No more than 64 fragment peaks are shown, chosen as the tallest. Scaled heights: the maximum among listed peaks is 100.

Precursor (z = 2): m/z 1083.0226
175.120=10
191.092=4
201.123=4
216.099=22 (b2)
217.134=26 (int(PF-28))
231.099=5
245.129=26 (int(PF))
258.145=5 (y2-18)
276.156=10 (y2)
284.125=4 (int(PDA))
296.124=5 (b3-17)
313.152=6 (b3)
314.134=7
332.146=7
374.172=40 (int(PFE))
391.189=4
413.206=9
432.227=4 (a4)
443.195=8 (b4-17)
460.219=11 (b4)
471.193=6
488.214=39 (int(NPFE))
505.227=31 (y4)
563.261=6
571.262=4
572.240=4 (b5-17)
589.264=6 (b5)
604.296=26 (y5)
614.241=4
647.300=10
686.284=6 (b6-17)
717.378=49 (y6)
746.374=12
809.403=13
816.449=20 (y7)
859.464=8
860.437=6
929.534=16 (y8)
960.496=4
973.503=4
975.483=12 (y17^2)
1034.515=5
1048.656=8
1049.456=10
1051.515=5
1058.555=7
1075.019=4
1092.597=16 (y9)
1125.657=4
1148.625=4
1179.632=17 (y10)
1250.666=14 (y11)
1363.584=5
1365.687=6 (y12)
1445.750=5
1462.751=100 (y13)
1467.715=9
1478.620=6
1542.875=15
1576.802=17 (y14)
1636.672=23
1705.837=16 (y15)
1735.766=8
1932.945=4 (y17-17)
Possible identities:
#1 TNPFENPDASYLVLVNDEK, probability 0.99
Calculated monoisotopic mass: 2164.0324 Da
Bond coverage: 15 of 18
Measured neutral mass: 2164.031 Da
Stretches of unproven order: T1-N2, N16-D17, E18-K19

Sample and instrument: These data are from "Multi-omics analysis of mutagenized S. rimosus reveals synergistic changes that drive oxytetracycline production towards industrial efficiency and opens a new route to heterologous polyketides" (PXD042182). Species sampled: Streptomyces rimosus subsp. rimosus. Sample conditions: material: cells. Digestion enzyme: trypsin. The data come from Q Exactive HF. Peaks come from MaxQuant's processed lists, in which most multiply charged fragments are given as 1+.